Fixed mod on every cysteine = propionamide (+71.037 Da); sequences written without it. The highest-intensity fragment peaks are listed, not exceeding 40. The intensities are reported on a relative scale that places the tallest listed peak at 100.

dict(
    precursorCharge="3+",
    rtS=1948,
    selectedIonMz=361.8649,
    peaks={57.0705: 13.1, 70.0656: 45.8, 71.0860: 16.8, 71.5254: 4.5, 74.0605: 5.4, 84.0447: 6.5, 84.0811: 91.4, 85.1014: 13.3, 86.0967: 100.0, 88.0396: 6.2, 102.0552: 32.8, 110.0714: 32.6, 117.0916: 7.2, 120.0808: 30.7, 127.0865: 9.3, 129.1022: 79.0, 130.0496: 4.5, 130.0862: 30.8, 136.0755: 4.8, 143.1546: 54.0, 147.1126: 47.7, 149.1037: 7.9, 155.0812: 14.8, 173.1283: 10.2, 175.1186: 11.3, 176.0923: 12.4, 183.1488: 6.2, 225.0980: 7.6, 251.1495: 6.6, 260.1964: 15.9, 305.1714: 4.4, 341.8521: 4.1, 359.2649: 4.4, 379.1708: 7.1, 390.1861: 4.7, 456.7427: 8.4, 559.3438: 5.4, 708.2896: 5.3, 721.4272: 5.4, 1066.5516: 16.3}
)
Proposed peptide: [+43.0058]-KSHEAEVLK
Est. probability: 80%
Could also be: K[+43.0058]SHEAEVLK, 10%
From protein: Stathmin (STMN1, P16949) | Protein positions: 62-70
Peak annotations, taking the likeliest candidate: imm L/I 86.0967, imm K-NH3 84.0811, y1-H2O 129.1022, y1 147.1126, imm E 102.0552, imm H 110.0714, y1-NH3 130.0862, y2 260.1964, y8^2+ 456.7427, b3-NH3 379.1708, imm E-H2O 84.0447, y1^2+ 74.0605, y5 559.3438, b6-NH3 708.2896, y3 359.2649

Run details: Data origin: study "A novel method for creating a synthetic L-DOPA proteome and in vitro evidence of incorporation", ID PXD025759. Sample species: Homo sapiens. Sample conditions: strain: SH-SY5Y; material: cell lysate tryptic digest (pooled, untreated cells); treatment: tyrosinase conversion; dose: tyrosinase:peptide 1:1. Proteolytic enzyme: trypsin. Instrument of acquisition: Q Exactive.